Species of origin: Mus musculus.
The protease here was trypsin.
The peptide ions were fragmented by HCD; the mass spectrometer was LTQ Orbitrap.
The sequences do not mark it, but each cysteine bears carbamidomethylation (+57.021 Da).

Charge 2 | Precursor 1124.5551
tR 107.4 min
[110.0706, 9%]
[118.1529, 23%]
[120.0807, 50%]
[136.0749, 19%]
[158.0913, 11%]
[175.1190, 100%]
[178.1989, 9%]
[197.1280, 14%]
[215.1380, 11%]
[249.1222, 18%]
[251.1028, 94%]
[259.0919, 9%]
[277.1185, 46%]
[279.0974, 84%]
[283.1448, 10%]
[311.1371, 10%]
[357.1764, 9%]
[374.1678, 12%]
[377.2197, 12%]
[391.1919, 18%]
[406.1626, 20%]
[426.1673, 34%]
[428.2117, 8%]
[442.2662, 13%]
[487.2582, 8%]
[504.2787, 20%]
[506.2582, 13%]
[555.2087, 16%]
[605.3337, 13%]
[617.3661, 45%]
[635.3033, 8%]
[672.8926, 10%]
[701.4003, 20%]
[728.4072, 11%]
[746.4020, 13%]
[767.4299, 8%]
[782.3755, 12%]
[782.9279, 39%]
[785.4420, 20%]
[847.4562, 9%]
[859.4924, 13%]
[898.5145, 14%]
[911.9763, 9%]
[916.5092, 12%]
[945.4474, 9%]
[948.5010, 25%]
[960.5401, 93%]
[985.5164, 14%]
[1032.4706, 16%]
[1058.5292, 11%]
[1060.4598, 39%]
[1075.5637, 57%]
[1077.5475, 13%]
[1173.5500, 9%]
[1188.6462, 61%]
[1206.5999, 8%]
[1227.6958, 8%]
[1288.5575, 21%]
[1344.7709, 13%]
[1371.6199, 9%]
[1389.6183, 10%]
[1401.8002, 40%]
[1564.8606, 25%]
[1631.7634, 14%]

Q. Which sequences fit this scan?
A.
- DYFEEYGK(me2)IDTIEIITDR, probability 0.90

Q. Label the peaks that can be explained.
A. y1+ = 175.1190, y3+ = 391.1919, y4+ = 504.2787, y5+ = 617.3661, y6+ = 746.4020, y7+ = 859.4924, y8+ = 960.5401, y9+ = 1075.5637, y10+ = 1188.6462, y11+ = 1344.7709, y11++ = 672.8926, y12+ = 1401.8002, y12++ = 701.4003, y13+ = 1564.8606, y13++ = 782.9279, y14++ = 847.4562, y15++ = 911.9763, y16++ = 985.5164, b2+ = 279.0974, b3+ = 426.1673, b4+ = 555.2087, b8+ = 1060.4598, b9+ = 1173.5500, b10+ = 1288.5575, b11+ = 1389.6183, b13+ = 1631.7634, y1-NH3+ = 158.0913, y3-NH3+ = 374.1678, y4-NH3+ = 487.2582, y6-H2O+ = 728.4072, y9-NH3+ = 1058.5292, b11-H2O+ = 1371.6199, a2+ = 251.1028, a8+ = 1032.4706, internal-TI-H2O = 197.1280, internal-TI = 215.1380, internal-FE-CO = 249.1222, internal-EE = 259.0919, internal-FE = 277.1185, internal-YF-CO = 283.1448, internal-YF = 311.1371, internal-YGK(me2) = 377.2197, internal-FEE = 406.1626, internal-GK(me2)ID = 442.2662, internal-EYGK(me2) = 506.2582, imm(F) = 120.0807, imm(Y) = 136.0749

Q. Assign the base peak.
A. m/z 175.1190 is y1+: the last residue (R), charge 1+.